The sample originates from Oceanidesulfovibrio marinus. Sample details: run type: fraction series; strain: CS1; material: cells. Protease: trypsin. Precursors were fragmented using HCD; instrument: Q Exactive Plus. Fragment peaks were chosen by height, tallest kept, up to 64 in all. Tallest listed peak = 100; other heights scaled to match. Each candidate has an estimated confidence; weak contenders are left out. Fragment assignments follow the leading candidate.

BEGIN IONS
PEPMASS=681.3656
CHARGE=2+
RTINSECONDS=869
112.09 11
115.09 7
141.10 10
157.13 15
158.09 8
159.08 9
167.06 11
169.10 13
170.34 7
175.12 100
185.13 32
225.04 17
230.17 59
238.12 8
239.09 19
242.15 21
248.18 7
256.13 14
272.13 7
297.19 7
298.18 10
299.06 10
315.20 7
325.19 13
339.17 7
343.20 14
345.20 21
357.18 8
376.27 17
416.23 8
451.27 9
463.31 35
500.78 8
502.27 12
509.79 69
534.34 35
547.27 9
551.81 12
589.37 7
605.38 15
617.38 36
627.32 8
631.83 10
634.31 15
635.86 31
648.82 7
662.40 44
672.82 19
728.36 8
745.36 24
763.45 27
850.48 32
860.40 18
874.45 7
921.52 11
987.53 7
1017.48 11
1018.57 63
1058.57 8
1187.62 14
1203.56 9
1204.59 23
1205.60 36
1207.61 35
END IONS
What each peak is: 112.09 imm. R-NH3 | 158.09 y1-NH3 | 175.12 y1 | 230.17 whole tag | 551.81 y7 2+ | 589.37 a3 | 631.83 y8 2+ | 745.36 y6 | 874.45 b5 | 987.53 b6 | 1058.57 b7 | 1187.62 b8
Possible peptides:
1) VC[Carbamidomethyl]K[TMT6plex]PC[Carbamidomethyl]IAER, 99%
Error: +0.6 ppm
Matched intensity: 22%
Bond coverage: 7 of 8
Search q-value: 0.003
Protein's organism: Oceanidesulfovibrio marinus
Precursor neutral mass: 1360.717 Da